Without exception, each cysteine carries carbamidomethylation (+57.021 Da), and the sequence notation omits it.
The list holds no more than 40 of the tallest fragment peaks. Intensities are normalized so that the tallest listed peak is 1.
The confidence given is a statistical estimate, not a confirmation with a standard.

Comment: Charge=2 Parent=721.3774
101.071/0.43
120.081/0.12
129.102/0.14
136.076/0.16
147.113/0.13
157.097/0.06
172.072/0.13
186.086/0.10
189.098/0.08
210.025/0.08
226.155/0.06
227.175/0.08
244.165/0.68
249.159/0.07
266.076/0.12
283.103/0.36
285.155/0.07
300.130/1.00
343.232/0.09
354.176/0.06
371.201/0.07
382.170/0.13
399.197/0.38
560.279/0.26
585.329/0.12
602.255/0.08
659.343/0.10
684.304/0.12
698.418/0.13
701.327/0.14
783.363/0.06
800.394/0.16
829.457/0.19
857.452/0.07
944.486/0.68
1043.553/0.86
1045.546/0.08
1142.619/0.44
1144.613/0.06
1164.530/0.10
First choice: NGQVVDMLNGAVPK
Match probability: 99%
Other candidates: -
Precursor error: +0.5 ppm
Intensity explained: 75%
Bond coverage: 10 of 13
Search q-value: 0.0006
Ions assigned:
* 101.071 = imm. Q
* 129.102 = y1-H2O
* 147.113 = y1
* 172.072 = b2
* 186.086 = internal-GQ
* 226.155 = y2-H2O
* 244.165 = y2
* 283.103 = b3-NH3
* 285.155 = internal-GQV
* 300.130 = b3
* 343.232 = y3
* 371.201 = a4
* 382.170 = b4-NH3
* 399.197 = b4
* 585.329 = y6
* 698.418 = y7
* 829.457 = y8
* 944.486 = y9
* 1043.553 = y10
* 1142.619 = y11

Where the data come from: Digested with trypsin. Source instrument: Q Exactive Plus.